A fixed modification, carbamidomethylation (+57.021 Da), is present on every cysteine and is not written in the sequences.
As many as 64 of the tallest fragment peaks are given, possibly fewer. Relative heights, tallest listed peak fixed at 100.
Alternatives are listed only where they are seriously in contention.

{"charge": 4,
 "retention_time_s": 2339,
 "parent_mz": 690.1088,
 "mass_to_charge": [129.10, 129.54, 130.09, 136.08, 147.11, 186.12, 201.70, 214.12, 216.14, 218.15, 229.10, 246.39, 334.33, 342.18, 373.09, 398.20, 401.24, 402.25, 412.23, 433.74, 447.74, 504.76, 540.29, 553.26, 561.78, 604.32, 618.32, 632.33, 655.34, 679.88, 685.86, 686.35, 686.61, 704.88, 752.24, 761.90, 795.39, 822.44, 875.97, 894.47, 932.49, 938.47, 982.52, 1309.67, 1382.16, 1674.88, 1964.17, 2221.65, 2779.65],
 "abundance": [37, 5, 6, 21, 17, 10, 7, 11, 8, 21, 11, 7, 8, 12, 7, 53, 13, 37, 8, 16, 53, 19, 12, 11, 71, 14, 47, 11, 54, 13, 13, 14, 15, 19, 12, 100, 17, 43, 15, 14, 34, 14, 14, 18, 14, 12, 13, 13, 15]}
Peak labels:
y1 +K: 147.11
y2 +A: 218.15
y7: 822.44
y9(2+) +EK: 540.29
y11 +TE: 1309.67
y11(2+): 655.34
y12(2+) +V: 704.88
y13(2+) +N: 761.90
y16(2+) +NNL: 932.49
b2 +SK: 216.14
b6: 632.33
b7 +Y: 795.39
b7(2+): 398.20
b8 +V: 894.47
b8(2+): 447.74
b9(2+) +N: 504.76
b10(2+) +N: 561.78
b11(2+) +L: 618.32
y1-H2O: 129.10
y1-NH3: 130.09
b10-NH3(2+): 553.26
prec-NH3(4+): 685.86
int. VN-CO: 186.12
int. VN: 214.12
int. NN: 229.10
int. NNL: 342.18
Imm-Y: 136.08
Putative peptide: SKHHAAYVNNLNVTEEKYQEALAK (confidence 0.99)
PTMs: none; Molecular formula: C121H189N35O39; Calculated mass: 2756.3882 Da; Mass error: +6.5 ppm; Intensity explained: 72%; Backbone bonds with an ion: 13 of 23; From protein: Superoxide dismutase [Mn], mitochondrial (SOD2, P04179); Protein's organism: Homo sapiens; Precursor neutral mass: 2756.406 Da

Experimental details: Organism(s): Homo sapiens. Fragmented by HCD.